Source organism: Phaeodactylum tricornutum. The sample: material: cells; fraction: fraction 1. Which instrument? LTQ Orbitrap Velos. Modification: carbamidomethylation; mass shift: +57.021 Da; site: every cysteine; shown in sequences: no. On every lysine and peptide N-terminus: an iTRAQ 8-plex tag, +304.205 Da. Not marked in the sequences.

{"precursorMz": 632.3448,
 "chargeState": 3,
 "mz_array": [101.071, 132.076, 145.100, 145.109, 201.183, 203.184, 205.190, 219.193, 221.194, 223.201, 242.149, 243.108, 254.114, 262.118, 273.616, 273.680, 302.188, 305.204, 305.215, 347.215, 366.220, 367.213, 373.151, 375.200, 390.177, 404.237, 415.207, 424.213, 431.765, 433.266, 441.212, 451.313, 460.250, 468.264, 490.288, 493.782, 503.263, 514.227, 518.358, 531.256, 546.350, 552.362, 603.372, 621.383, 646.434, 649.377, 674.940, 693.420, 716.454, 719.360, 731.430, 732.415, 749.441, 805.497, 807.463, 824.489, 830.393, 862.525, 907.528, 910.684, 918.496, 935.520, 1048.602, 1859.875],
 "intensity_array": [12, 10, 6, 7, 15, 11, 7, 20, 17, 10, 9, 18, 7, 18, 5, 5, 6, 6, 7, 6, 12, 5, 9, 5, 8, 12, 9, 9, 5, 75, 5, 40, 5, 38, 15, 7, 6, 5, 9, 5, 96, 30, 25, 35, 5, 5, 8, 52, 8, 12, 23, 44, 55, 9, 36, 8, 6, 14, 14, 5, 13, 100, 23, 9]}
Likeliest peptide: QIFNQIQS[Phospho]TK
Chance of being right: 98%
Also possible: -
Formula: C67[13C]14H136N21[15N]2O26P; Calculated monoisotopic mass: 1894.0175 Da; Backbone bonds with an ion: 9 of 9; Measured neutral mass: 1894.013 Da; Order not fixed by the main ion series: none
Peak identities:
b5: 935.520
b2: 546.350
b1: 433.266
y4-H3PO4: 749.441
b3: 693.420
y1: 451.313
b4: 807.463
y3-H3PO4: 621.383
y2: 552.362
b6: 1048.602
int. FN: 262.118
int. NQ: 243.108
y5-H3PO4: 862.525
a5: 907.528
b5-NH3: 918.496
immonium Q: 101.071
y3: 719.360
int. QI: 242.149
y4++: 424.213
a2: 518.358
y4-H2O++: 415.207
int. FNQ: 390.177
whole tag: 305.215
y4-NH3: 830.393
int. IFNQ: 503.263
y5-H3PO4++: 431.765
int. IFN: 375.200